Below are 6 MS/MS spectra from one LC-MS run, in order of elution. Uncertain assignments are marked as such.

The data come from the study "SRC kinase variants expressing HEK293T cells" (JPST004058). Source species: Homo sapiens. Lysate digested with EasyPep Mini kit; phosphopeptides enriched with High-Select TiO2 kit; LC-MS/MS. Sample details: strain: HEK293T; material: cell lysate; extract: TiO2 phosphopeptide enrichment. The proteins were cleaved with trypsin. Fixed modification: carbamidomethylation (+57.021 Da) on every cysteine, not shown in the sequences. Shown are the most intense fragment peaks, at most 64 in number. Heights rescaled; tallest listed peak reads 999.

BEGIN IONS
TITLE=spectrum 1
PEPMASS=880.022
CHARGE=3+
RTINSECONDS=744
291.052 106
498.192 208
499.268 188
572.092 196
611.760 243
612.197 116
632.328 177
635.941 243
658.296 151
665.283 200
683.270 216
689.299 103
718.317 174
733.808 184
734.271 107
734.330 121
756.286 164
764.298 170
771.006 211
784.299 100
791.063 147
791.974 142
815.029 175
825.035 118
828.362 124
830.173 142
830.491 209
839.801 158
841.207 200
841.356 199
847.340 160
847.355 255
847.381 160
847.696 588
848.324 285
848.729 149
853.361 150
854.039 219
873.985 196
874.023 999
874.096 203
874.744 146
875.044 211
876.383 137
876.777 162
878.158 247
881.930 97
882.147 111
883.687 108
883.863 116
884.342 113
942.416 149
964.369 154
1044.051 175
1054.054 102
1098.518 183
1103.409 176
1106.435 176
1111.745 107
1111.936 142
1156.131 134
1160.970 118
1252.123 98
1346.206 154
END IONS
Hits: {"ETSVS(ph)KEDTDHEEKAS(ph)NEDVTK": "25%", "ETSVSKEDT(ph)DHEEKAS(ph)NEDVTK": "15%", "ETSVS(ph)KEDTDHEEKASNEDVT(ph)K": "10%", "ETSVSKEDT(ph)DHEEKASNEDVT(ph)K": "5%"}
The site of the modification is ambiguous.
Ions assigned (first sequence): 665.283 y11^2 | 733.808 y12^2 | 784.299 b13^2 | 847.355 parent-98^3 | 847.696 parent-98^3 13C | 874.023 parent-18^3 | 883.863 b15^2 | 1160.970 y19^2

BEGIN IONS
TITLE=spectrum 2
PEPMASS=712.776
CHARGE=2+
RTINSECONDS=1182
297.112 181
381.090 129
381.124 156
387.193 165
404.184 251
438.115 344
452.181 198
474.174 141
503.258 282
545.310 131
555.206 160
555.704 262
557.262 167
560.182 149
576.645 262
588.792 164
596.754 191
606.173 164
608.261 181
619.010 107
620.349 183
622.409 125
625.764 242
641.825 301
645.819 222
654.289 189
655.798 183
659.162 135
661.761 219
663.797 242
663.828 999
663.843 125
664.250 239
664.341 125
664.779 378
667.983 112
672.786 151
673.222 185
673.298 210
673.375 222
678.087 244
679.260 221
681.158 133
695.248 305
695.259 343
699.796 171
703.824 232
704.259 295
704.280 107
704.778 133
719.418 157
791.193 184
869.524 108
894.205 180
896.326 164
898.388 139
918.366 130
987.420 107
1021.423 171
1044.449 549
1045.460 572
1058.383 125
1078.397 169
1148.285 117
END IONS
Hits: {"Y(ph)HGY(ph)QLVDGGR": "99%"}
Molecular formula: C56H83N17O23P2; Monoisotopic mass: 1423.5323 Da
Ions assigned: 381.090 b2 | 404.184 y4 | 438.115 b3 | 503.258 y5 | 560.182 b8-17^2 | 663.797 parent-98^2 | 681.158 b4 | 704.259 parent-17^2 | 791.193 b5-18 | 987.420 y8 | 1044.449 y9 | 1045.460 y9 13C

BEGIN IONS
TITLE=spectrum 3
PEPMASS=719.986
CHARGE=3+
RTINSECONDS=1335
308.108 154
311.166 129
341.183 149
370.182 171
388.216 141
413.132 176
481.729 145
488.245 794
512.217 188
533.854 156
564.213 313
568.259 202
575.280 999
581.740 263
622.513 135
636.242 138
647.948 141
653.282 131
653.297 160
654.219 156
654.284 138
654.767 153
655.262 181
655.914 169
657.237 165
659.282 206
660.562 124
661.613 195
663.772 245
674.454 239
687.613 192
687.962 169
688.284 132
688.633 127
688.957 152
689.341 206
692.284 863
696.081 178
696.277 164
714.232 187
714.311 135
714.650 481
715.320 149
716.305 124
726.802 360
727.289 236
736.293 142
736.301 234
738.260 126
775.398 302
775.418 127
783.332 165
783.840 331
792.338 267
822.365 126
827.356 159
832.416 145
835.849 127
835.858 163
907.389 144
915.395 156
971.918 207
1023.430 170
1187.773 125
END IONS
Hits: {"LSQSVY(ph)HGASSEGSLSPDTR": "90%"}
Molecular formula: C86H137N26O37P; Monoisotopic mass: 2156.9376 Da
Ions assigned: 311.166 b3-18 | 488.245 y4 | 512.217 b9^2 | 568.259 y11^2 | 575.280 y5 | 653.282 y18^3 | 654.767 b12-18^2 | 655.262 b12-17^2 | 663.772 b12^2 | 692.284 b13^2 | 714.311 parent-17^3 | 726.802 b14-18^2 | 727.289 b14-17^2 | 775.398 y7 | 783.332 b15-18^2 | 783.840 b15-17^2 | 792.338 b15^2 | 827.356 b16-17^2 | 832.416 y8 | 835.858 b16^2 | 915.395 y17^2 | 1023.430 b9

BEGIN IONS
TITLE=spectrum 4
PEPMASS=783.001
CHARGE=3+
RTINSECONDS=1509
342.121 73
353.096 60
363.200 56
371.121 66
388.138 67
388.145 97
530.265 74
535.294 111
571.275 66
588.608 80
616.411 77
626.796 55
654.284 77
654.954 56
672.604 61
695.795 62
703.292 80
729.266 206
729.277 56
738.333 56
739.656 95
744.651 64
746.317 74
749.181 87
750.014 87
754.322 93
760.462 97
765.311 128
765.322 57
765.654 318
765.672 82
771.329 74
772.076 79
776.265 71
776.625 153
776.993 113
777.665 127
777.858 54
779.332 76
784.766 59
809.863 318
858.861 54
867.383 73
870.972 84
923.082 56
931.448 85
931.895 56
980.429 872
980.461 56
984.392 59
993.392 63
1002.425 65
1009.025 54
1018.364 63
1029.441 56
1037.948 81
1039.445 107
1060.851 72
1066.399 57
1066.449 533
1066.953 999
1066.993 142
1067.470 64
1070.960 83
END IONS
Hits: {"SQGDPEDPHDEHY(ph)LLATQSK": "90%"}
Molecular formula: C96H144N27O40P; Monoisotopic mass: 2345.9801 Da
Ions assigned: 371.121 b4-17 | 388.145 b4 | 626.796 y10-17^2 | 729.266 b7 | 760.462 y7 | 776.993 parent-18^3 | 809.863 y13^2 | 858.861 y14-17^2 | 867.383 y14^2 | 931.895 y15^2 | 980.429 y16^2 | 984.392 b17-18^2 | 993.392 b17^2 | 1029.441 y17-17^2 | 1037.948 y17^2 | 1066.449 y18^2 | 1066.953 y18^2 13C

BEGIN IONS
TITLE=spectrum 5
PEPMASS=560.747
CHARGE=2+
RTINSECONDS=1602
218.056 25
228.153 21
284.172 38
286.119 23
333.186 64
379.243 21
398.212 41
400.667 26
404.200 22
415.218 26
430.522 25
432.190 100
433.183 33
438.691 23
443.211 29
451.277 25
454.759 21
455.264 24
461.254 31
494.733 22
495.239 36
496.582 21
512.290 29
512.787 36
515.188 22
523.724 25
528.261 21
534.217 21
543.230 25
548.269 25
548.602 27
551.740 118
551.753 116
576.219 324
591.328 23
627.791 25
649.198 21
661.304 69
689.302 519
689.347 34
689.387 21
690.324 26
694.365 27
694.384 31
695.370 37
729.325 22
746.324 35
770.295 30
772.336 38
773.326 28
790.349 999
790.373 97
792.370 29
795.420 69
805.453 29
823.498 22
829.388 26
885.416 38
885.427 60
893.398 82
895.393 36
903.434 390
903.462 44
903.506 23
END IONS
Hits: {"GCLTLY(ph)TGR": "99%"}
Molecular formula: C44H74N13O17PS; Monoisotopic mass: 1119.4784 Da
Ions assigned: 218.056 b2 | 333.186 y3 | 432.190 b4 | 443.211 y7-18^2 | 515.188 LY(ph)TG internal | 523.724 y8-17^2 | 551.740 parent-18^2 | 576.219 y4 | 689.302 y5 | 770.295 b6-18 | 772.336 y6-18 | 773.326 y6-17 | 790.349 y6 | 885.427 y7-18 | 903.434 y7

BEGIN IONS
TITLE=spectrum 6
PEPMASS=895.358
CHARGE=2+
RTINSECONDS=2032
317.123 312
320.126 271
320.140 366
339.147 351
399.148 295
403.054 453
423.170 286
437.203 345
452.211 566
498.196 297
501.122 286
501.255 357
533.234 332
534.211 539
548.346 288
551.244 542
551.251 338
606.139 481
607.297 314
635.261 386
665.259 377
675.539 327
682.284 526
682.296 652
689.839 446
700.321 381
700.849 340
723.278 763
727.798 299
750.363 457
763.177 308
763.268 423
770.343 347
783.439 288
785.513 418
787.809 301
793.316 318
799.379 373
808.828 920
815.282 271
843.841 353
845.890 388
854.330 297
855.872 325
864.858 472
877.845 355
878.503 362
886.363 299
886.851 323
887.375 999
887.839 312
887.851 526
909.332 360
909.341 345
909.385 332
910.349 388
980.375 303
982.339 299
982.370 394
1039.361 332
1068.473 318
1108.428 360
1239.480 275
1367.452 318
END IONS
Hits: {"SSYVNMQAFDY(ph)EQK": "90%"}
Molecular formula: C75H109N18O29PS; Monoisotopic mass: 1788.7066 Da
Ions assigned: 320.126 b3-18 | 437.203 b4 | 533.234 b5-18 | 534.211 b5-17 | 551.244 b5 | 665.259 b6-17 | 682.284 b6 | 793.316 b7-17 | 886.363 parent-18^2 | 886.851 parent-17^2 | 909.341 y6 | 910.349 y6 13C | 980.375 y7 | 1108.428 y8 | 1239.480 y9